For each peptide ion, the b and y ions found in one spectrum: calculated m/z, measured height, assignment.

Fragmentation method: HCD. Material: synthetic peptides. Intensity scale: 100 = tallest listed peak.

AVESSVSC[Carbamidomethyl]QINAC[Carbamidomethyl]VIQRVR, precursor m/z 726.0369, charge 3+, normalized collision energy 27
(171.1128, 29) "b(2)"
(175.1190, 5) "y(1)"
(300.1554, 8) "b(3)"
(558.3088, 5) "y(9)^2"
(614.8508, 7) "y(10)^2"
(678.8801, 9) "y(11)^2"
(758.8954, 22) "y(12)^2"
(802.4114, 88) "y(13)^2"
(851.9456, 35) "y(14)^2"
(895.4616, 38) "y(15)^2"
(938.9777, 65) "y(16)^2"
(1003.4990, 100) "y(17)^2"

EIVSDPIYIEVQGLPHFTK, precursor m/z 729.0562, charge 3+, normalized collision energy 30
(147.1128, 18) "y(1)"
(243.1339, 100) "b(2)"
(248.1605, 11) "y(2)"
(342.2024, 13) "b(3)"
(395.2289, 12) "y(3)"
(544.2613, 8) "b(5)"
(629.3406, 66) "y(5)"
(716.3852, 15) "y(12)^2"
(742.4246, 8) "y(6)"
(754.3981, 16) "b(7)"
(799.4461, 41) "y(7)"
(821.4536, 47) "y(14)^2"
(878.9670, 13) "y(15)^2"
(917.4615, 15) "b(8)"
(922.4831, 19) "y(16)^2"
(927.5047, 25) "y(8)"
(972.0173, 16) "y(17)^2"
(1026.5731, 19) "y(9)"
(1155.6157, 26) "y(10)"
(1258.6565, 52) "b(11)"
(1268.6997, 15) "y(11)"
(1431.7631, 14) "y(12)"

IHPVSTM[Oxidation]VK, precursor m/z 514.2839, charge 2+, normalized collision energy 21
(147.1128, 1) "y(1)"
(246.1812, 1) "y(2)"
(251.1503, 90) "b(2)"
(348.2030, 1) "b(3)"
(389.2124, 4) "y(7)^2"
(391.6969, 1) "b(7)^2"
(393.2166, 1) "y(3)"
(447.2714, 1) "b(4)"
(457.7419, 10) "y(8)^2"
(494.2643, 1) "y(4)"
(534.3035, 1) "b(5)"
(581.2963, 1) "y(5)"
(680.3647, 1) "y(6)"
(777.4175, 100) "y(7)"
(782.3865, 1) "b(7)"
(881.4550, 1) "b(8)"
(914.4764, 1) "y(8)"

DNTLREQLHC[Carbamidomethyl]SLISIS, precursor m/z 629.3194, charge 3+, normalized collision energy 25
(106.0499, 13) "y(1)"
(110.0706, 6) "imm. H"
(219.1339, 15) "y(2)"
(306.1660, 4) "y(3)"
(554.2807, 3) "b(9)^2"
(579.3028, 12) "y(10)^2"
(634.2960, 9) "b(10)^2"
(677.8121, 28) "b(11)^2"
(734.3541, 83) "b(12)^2"
(778.4167, 3) "y(13)^2"
(779.3968, 4) "y(7)"
(790.8961, 61) "b(13)^2"
(834.4121, 100) "b(14)^2"
(857.4112, 3) "b(7)"
(890.9542, 3) "b(15)^2"
(916.4557, 5) "y(8)"
(970.4952, 5) "b(8)"
(1157.5983, 4) "y(10)"

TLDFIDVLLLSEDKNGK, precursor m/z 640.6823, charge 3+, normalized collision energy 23
(147.1128, 1) "y(1)"
(204.1343, 1) "y(2)"
(215.1390, 17) "b(2)"
(318.1772, 1) "y(3)"
(330.1660, 5) "b(3)"
(389.1905, 1) "y(7)^2"
(445.7325, 1) "y(8)^2"
(446.2722, 1) "y(4)"
(477.2344, 1) "b(4)"
(502.2746, 1) "y(9)^2"
(558.8166, 1) "y(10)^2"
(561.2991, 1) "y(5)"
(608.3508, 1) "y(11)^2"
(665.8643, 5) "y(12)^2"
(690.3417, 1) "y(6)"
(705.3454, 1) "b(6)"
(722.4063, 8) "y(13)^2"
(777.3737, 2) "y(7)"
(795.9405, 14) "y(14)^2"
(804.4138, 1) "b(7)"
(853.4540, 100) "y(15)^2"
(858.9564, 1) "b(15)^2"
(890.4578, 2) "y(8)"
(909.9960, 4) "y(16)^2"
(917.4979, 1) "b(8)"
(1003.5419, 1) "y(9)"
(1030.5819, 1) "b(9)"
(1116.6259, 1) "y(10)"
(1215.6943, 1) "y(11)"
(1330.7213, 1) "y(12)"

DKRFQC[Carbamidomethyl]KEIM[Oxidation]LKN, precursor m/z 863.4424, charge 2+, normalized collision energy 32
(133.0608, 6) "y(1)"
(244.1292, 15) "b(2)"
(261.1557, 65) "y(2)"
(374.2398, 21) "y(3)"
(400.2303, 15) "b(3)"
(521.2752, 19) "y(4)"
(546.7664, 19) "b(8)^2"
(603.3084, 20) "b(9)^2"
(634.3593, 8) "y(5)"
(675.3573, 14) "b(5)"
(676.8261, 48) "b(10)^2"
(733.3682, 43) "b(11)^2"
(763.4019, 10) "y(6)"
(797.4156, 100) "b(12)^2"
(805.9289, 42) "y(12)^2"
(963.4829, 21) "b(7)"
(1092.5255, 38) "b(8)"
(1205.6095, 28) "b(9)"

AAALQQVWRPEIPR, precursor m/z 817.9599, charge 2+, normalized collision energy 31
(143.0815, 13) "b(2)"
(175.1190, 37) "y(1)"
(214.1186, 55) "b(3)"
(272.1717, 53) "y(2)"
(327.2027, 22) "b(4)"
(385.2558, 100) "y(3)"
(455.2613, 14) "b(5)"
(477.2694, 3) "y(7)^2"
(526.8036, 2) "y(8)^2"
(583.3198, 18) "b(6)"
(590.8329, 3) "y(9)^2"
(611.3511, 87) "y(5)"
(654.8622, 9) "y(10)^2"
(682.3777, 22) "b(12)^2"
(682.3882, 22) "b(7)"
(711.4042, 7) "y(11)^2"
(746.9228, 8) "y(12)^2"
(767.4523, 7) "y(6)"
(868.4676, 2) "b(8)"
(953.5316, 7) "y(7)"
(1024.5687, 41) "b(9)"
(1121.6215, 8) "b(10)"
(1250.6641, 71) "b(11)"
(1363.7480, 25) "b(12)"
(1460.8009, 3) "b(13)"

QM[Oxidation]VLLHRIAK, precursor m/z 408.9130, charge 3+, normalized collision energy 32
(147.1128, 38) "y(1)"
(218.1499, 17) "y(2)"
(244.1712, 5) "y(4)^2"
(276.1013, 6) "b(2)"
(312.7007, 91) "y(5)^2"
(331.2340, 7) "y(3)"
(369.2427, 100) "y(6)^2"
(375.1697, 2) "b(3)"
(425.7847, 77) "y(7)^2"
(475.3189, 56) "y(8)^2"
(487.3351, 36) "y(4)"
(488.2537, 2) "b(4)"
(539.8131, 13) "b(9)^2"
(548.8366, 4) "y(9)^2"
(624.3940, 90) "y(5)"
(737.4781, 56) "y(6)"
(850.5621, 13) "y(7)"

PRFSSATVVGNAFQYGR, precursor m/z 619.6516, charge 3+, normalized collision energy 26
(175.1190, 12) "y(1)"
(232.1404, 9) "y(2)"
(335.6690, 5) "y(5)^2"
(374.1928, 15) "b(7)^2"
(395.2037, 18) "y(3)"
(423.7271, 13) "b(8)^2"
(428.2090, 5) "y(7)^2"
(473.2613, 7) "b(9)^2"
(501.7720, 4) "b(10)^2"
(506.2540, 13) "y(9)^2"
(523.2623, 33) "y(4)"
(558.7935, 11) "b(11)^2"
(575.2936, 2) "b(5)"
(594.3120, 35) "b(12)^2"
(646.3307, 9) "b(6)"
(667.8462, 3) "b(13)^2"
(670.3307, 71) "y(5)"
(731.8755, 2) "b(14)^2"
(741.3679, 28) "y(6)"
(747.3784, 45) "b(7)"
(813.4072, 3) "b(15)^2"
(846.4468, 97) "b(8)"
(855.4108, 32) "y(7)"
(880.4474, 2) "y(16)^2"
(912.4323, 100) "y(8)"
(945.5153, 17) "b(9)"
(1002.5367, 12) "b(10)"
(1011.5007, 31) "y(9)"
(1110.5691, 2) "y(10)"
(1116.5796, 5) "b(11)"
(1187.6167, 2) "b(12)"

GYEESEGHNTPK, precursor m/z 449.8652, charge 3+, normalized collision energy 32
(147.1128, 23) "y(1)"
(221.0921, 53) "b(2)"
(244.1656, 100) "y(2)"
(298.6612, 11) "y(5)^2"
(327.1719, 31) "y(6)^2"
(345.2133, 22) "y(3)"
(350.1347, 4) "b(3)"
(391.6932, 12) "y(7)^2"
(435.2092, 75) "y(8)^2"
(459.2562, 34) "y(4)"
(499.7305, 25) "y(9)^2"
(564.2518, 25) "y(10)^2"
(596.3151, 27) "y(5)"
(653.3365, 75) "y(6)"
(782.3792, 26) "y(7)"
(869.4112, 72) "y(8)"
(998.4537, 5) "y(9)"

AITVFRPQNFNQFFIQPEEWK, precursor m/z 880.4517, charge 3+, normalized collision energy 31
(147.1128, 15) "y(1)"
(185.1284, 35) "b(2)"
(286.1761, 24) "b(3)"
(333.1921, 26) "y(2)"
(385.2445, 5) "b(4)"
(462.2347, 14) "y(3)"
(587.8220, 5) "b(10)^2"
(591.2773, 4) "y(4)"
(644.8435, 3) "b(11)^2"
(676.3377, 4) "y(10)^2"
(688.3301, 100) "y(5)"
(708.8727, 28) "b(12)^2"
(782.4070, 18) "b(13)^2"
(816.3887, 21) "y(6)"
(929.4727, 31) "y(7)"
(1027.5684, 11) "b(9)"
(1054.5210, 7) "y(16)^2"
(1076.5411, 40) "y(8)"
(1128.0553, 9) "y(17)^2"
(1174.6367, 9) "b(10)"
(1177.5895, 9) "y(18)^2"
(1223.6095, 21) "y(9)"
(1228.1133, 17) "y(19)^2"
(1288.6797, 15) "b(11)"
(1351.6681, 4) "y(10)"
(1416.7383, 9) "b(12)"
(1465.7111, 5) "y(11)"
(1563.8066, 9) "b(13)"